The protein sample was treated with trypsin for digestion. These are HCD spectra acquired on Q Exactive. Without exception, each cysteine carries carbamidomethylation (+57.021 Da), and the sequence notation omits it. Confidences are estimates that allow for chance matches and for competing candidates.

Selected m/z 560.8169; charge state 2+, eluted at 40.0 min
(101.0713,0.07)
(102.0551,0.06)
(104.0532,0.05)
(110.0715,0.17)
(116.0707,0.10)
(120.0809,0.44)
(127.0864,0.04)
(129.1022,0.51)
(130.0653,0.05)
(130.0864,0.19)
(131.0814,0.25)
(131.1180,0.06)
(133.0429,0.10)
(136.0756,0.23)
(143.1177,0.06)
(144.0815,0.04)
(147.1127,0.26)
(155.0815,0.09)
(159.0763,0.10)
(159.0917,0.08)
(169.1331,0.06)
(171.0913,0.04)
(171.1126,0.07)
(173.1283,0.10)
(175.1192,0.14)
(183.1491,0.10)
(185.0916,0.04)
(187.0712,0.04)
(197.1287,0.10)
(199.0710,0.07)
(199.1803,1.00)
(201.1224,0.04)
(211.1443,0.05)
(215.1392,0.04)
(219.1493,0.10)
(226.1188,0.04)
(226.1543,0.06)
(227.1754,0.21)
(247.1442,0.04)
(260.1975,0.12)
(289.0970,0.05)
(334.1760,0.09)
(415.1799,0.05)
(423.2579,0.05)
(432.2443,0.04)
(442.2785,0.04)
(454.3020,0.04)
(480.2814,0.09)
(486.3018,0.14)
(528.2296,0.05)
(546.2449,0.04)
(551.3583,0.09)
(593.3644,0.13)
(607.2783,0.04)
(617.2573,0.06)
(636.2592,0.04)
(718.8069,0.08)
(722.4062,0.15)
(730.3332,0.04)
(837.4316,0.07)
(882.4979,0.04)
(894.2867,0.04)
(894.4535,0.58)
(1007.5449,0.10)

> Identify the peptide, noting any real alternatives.
LLGN(deam)ELGYLK, 0.99

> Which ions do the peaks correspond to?
a2 (199.1803), y8 (894.4535), y1-H2O (129.1022), y1 (147.1127), imm. Y (136.0756), b2 (227.1754), y1-NH3 (130.0864), y6 (722.4062), y5 (593.3644), y2 (260.1975), y9 (1007.5449), y4 (480.2814), int(LGY) (334.1760), int(LG) (171.1126), y7 (837.4316), imm. E (102.0551), int(LG-CO) (143.1177), y3 (423.2579), int(LGN(deam)E) (415.1799)

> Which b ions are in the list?
b2.

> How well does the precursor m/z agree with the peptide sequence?
Error in ppm: +1.5 (calculated m/z 560.8161).

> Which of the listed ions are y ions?
y1, y2, y3, y4, y5, y6, y7, y8 and y9.

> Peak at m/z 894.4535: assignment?
What appears at m/z 894.4535 is y8, namely the last 8 residues (GNELGYLK), charge 1+.